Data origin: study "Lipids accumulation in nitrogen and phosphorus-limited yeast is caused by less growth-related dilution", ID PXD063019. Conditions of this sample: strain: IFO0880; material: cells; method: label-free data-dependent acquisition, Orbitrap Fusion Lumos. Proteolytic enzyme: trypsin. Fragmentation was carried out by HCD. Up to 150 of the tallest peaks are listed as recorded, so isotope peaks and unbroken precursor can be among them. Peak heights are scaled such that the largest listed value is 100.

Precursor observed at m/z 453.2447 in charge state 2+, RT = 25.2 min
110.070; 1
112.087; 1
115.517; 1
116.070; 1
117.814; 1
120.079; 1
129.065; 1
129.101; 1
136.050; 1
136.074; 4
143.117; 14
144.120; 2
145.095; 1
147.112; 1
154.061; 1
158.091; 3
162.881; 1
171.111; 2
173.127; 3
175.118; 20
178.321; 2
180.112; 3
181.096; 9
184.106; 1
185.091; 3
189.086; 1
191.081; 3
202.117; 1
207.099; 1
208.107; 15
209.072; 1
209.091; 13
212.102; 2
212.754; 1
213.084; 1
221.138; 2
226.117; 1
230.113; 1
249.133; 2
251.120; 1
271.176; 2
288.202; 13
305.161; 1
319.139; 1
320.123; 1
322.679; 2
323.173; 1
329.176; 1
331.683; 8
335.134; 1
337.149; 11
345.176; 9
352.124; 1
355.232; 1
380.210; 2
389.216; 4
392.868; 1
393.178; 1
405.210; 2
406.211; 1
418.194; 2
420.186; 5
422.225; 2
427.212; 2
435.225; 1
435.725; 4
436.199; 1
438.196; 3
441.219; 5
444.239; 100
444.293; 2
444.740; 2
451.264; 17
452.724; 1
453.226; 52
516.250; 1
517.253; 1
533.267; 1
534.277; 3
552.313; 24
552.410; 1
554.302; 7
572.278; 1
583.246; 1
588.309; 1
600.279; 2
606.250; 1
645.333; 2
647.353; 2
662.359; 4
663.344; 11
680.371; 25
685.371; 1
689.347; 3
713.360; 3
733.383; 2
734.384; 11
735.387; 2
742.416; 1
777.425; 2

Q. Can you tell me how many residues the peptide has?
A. The peptide is 7 residues long.

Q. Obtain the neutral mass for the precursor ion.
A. Using (m/z − 1.00728) × 2, the mass is 904.475 Da.

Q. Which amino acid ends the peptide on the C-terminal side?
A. Arginine (R)

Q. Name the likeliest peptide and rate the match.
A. QPQTYLR
Confidence: near certain, 99%
Other possibilities: none found

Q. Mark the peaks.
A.
112.087: Imm-R-NH3
136.074: Imm-Y
158.091: y1-NH3
175.118: y1
202.117: internal QT-CO
208.107: b2-H2O
209.091: b2-NH3
212.102: internal QT-H2O
226.117: b2
230.113: internal QT
271.176: y2-NH3
288.202: y2
331.683: y5-H2O^2+
337.149: b3-NH3
380.210: y6-H2O^2+
389.216: y6^2+
393.178: internal QTY
438.196: b4-NH3
444.239: precursor-H2O^2+
444.740: precursor-H2O^2+ iso1
451.264: y3
552.313: y4
600.279: b5-H2O
662.359: y5-H2O
663.344: y5-NH3
680.371: y5
713.360: b6-H2O
777.425: y6

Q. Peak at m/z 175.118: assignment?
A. m/z 175.118 = y1; the last residue (R), charge 1+.

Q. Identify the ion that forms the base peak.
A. m/z: 444.239 | Ion: precursor-H2O^2+ | Description: the whole peptide after loss of water

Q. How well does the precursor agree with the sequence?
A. A theoretical m/z of 453.2456 puts the error at -2.0 ppm.